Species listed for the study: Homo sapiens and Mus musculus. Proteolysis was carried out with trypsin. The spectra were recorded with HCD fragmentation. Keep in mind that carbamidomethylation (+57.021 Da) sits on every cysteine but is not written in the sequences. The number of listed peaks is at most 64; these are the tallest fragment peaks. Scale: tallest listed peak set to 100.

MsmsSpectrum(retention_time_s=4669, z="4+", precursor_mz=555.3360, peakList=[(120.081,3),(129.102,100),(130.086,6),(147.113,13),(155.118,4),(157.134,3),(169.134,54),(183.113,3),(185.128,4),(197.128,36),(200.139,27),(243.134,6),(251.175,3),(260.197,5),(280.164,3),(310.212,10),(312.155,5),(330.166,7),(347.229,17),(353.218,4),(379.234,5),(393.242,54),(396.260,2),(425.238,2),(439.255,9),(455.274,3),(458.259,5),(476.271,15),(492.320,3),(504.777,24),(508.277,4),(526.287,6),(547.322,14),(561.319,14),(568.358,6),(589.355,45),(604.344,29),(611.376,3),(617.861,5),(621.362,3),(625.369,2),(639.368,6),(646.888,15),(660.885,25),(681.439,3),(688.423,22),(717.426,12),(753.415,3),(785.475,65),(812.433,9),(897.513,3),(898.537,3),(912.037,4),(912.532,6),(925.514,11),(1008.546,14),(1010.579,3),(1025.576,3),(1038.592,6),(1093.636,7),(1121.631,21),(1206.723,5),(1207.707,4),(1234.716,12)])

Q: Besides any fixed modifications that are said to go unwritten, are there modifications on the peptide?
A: The answer is no.

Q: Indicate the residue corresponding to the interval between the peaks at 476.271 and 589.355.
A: A residue mass of 113.084, that of leucine or isoleucine (L/I), matches the observed gap of 113.084.

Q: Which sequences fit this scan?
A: AKPVLEDLRQGLLPVLESLK
How sure: 99%

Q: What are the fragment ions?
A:
y1-H2O: 129.10
y1-NH3: 130.09
y1: 147.11
internal PV-CO: 169.13
b2-NH3: 183.11
internal PV: 197.13
b2: 200.14
internal LE: 243.13
y2: 260.20
b3-NH3: 280.16
internal PVL: 310.21
internal LES-H2O: 312.16
internal LES: 330.17
y3: 347.23
b4-NH3: 379.23
y7 2+: 393.24
b4: 396.26
b8-NH3 2+: 425.24
internal PVLE: 439.26
internal LRQG: 455.27
y4-H2O: 458.26
y4: 476.27
b5-NH3: 492.32
internal PVLES: 526.29
y5: 589.36
b11 2+: 604.34
b6-NH3: 621.36
internal PVLESL: 639.37
b12 2+: 660.89
y6: 688.42
b13 2+: 717.43
b7: 753.42
y7: 785.48
y16 2+: 912.04
y16 2+ isotope: 912.53

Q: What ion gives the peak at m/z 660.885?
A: m/z 660.885 is b12 2+: the first 12 residues (AKPVLEDLRQGL), charge 2+.